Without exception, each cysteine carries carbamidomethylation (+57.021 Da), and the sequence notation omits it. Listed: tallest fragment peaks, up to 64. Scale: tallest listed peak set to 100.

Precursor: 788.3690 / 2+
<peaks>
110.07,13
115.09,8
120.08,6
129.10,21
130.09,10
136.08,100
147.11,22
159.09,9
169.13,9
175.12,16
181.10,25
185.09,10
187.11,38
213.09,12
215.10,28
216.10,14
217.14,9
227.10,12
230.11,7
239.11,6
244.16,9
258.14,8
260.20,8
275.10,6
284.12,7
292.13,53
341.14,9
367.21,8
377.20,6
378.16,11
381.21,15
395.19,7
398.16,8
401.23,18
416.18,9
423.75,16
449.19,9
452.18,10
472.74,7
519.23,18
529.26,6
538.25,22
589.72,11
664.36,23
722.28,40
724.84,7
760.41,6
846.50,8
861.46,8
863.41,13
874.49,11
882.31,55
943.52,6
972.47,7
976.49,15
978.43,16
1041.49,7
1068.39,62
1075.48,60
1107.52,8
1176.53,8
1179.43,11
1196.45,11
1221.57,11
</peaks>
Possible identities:
1) AGPENMDTSLNEGLK, strong, 90%
Mods: none | Molecular formula: C64H106N18O26S | Precursor error: -0.8 ppm | From protein: Protein odr-4 homolog (ODR4, A0A671UUH3) | Location: 204-218 | Protein's organism: Sparus aurata | Precursor neutral mass: 1574.723 Da
Marked peaks: 147.11 -> y1 | 260.20 -> y2 | 760.41 -> y7 | 861.46 -> y8 | 976.49 -> y9 | 1107.52 -> y10 | 1221.57 -> y11 | 129.10 -> y1-H2O | 130.09 -> y1-NH3 | 452.18 -> b5-NH3
Likely co-fragmented peptide: DVYQWCGSECNR (2+, m/z 787.31): 175.12 -> y1 | 215.10 -> b2 | 378.16 -> b3 | 449.19 -> y3 | 722.28 -> y6 | 882.31 -> y7 | 1068.39 -> y8 | 1196.45 -> y9

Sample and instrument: Sample organism: Sparus aurata. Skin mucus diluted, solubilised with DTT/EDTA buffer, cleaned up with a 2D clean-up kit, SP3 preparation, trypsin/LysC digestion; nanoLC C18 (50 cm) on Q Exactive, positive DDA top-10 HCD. Sample conditions: material: skin mucus; treatment: hypoxia. The digestion used trypsin. Source instrument: Q Exactive.